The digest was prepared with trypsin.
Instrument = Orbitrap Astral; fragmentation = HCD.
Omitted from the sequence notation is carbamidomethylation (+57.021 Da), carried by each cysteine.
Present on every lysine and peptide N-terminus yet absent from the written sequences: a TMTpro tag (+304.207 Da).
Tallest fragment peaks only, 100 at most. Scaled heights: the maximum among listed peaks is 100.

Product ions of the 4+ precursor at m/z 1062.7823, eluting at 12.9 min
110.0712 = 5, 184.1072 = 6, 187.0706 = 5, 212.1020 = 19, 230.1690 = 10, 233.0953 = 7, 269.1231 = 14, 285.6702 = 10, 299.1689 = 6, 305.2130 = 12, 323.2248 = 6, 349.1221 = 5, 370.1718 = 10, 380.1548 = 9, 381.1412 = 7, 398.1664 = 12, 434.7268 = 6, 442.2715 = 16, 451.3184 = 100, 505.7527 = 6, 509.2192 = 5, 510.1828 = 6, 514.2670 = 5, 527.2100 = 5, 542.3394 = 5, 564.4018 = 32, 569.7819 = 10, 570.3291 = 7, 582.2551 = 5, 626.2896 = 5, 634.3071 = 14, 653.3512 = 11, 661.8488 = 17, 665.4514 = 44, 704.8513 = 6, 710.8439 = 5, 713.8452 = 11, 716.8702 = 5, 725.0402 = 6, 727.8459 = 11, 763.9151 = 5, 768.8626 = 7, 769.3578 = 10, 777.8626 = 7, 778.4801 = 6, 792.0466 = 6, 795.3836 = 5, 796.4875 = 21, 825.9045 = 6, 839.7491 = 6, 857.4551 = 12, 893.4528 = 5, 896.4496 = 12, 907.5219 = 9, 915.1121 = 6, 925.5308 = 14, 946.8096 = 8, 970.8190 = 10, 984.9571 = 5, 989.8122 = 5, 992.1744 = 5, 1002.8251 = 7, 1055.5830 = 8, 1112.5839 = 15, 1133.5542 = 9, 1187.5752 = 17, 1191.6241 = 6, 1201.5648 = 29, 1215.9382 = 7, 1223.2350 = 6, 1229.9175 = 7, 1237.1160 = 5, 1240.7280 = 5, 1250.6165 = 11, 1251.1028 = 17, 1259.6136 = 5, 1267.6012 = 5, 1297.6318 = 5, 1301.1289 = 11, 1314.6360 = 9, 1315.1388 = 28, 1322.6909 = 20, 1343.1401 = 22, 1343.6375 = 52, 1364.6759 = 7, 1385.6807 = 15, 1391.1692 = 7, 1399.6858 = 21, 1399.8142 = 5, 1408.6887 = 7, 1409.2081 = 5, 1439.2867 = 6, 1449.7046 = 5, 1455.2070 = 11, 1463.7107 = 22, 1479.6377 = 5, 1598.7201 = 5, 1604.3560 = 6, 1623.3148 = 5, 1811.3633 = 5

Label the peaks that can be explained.
y1 +K = 451.3184; y2 +L = 564.4018; y3 +T = 665.4514; y4 +M = 796.4875; y5 +E = 925.5308; y9 = 1322.6909; y9++ = 661.8488; b1 +H = 442.2715; b2 +Q = 570.3291; b2++ = 285.6702; b4 +YY = 896.4496; b5++ +N = 505.7527; b6++ +Q = 569.7819; b7 +E = 1267.6012; b7++ = 634.3071; b9++ +WT = 777.8626; b12++ +LWD = 984.9571; b17++ = 1314.6360; b18++ +G = 1343.1401; b19++ +L = 1399.6858; b20++ +Q = 1463.7107; y4-H2O = 778.4801; y5-H2O = 907.5219; y10-H2O++ = 716.8702; b9-H2O++ = 768.8626; b9-NH3++ = 769.3578; b10-NH3++ = 825.9045; b19-NH3++ = 1391.1692; b20-NH3++ = 1455.2070; a2 = 542.3394; int. PN-CO = 184.1072; int. GE = 187.0706; int. PN = 212.1020; int. MT = 233.0953; int. PNG = 269.1231; int. QGL = 299.1689; int. PNGE = 398.1664; int. PNGEE = 527.2100; imm. H = 110.0712; cleaved tag = 305.2130; b18++ M+1 = 1343.6375

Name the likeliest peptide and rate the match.
HQYYNQEWTLWDRFEVQGLQPNGEEMTLK
Probability: 0.99

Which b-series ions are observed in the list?
b1, b2, b4, b5, b6, b7, b9, b12, b17, b18, b19 and b20.

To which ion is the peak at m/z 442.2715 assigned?
For m/z 442.2715, the assignment is b1: the first residue (H), charge 1+.